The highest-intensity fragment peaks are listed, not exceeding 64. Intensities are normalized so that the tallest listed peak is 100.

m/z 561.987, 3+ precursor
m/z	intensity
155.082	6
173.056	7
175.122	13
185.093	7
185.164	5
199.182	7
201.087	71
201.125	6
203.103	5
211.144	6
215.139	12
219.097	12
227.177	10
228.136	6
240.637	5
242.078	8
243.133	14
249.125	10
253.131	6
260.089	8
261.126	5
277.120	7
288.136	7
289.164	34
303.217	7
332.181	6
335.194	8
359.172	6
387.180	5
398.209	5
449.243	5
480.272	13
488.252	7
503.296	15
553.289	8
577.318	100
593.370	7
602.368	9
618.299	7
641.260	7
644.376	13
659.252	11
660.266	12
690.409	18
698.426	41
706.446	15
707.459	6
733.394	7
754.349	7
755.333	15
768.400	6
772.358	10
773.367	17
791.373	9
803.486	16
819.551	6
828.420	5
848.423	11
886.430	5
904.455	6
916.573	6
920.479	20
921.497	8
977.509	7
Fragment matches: y(1) +R 175.122, y(4) +PHA 480.272, y(4)^2 240.637, y(5) +P 577.318, y(5)^2 289.164, y(6) +I 690.409, y(7) +L 803.486, y(8) +I 916.573, y(13)^2 698.426, b(8) 768.400, internal-PPLATI 593.370
Call: SSNPPLATILIPPHAR
Assignment confidence: very likely
PTMs: none
Molecular formula: C76H126N22O21
Calculated mass: 1682.9468 Da
Bonds covered: 7 of 15
Observed mass: 1682.939 Da
Peptide ends: one end was not made by the enzyme
Order taken from the database: S1-N3, P4-T8, P13-A15

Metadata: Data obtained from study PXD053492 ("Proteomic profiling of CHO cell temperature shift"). Sample organism: Cricetulus griseus. Experimental condition: strain: CHO-K1 (monoclonal antibody producing); material: cells; medium: SFM-II; treatment: 37 °C (no shift). enzyme=trypsin. Mass spectrometer: Orbitrap Eclipse. Fragmentation method: HCD.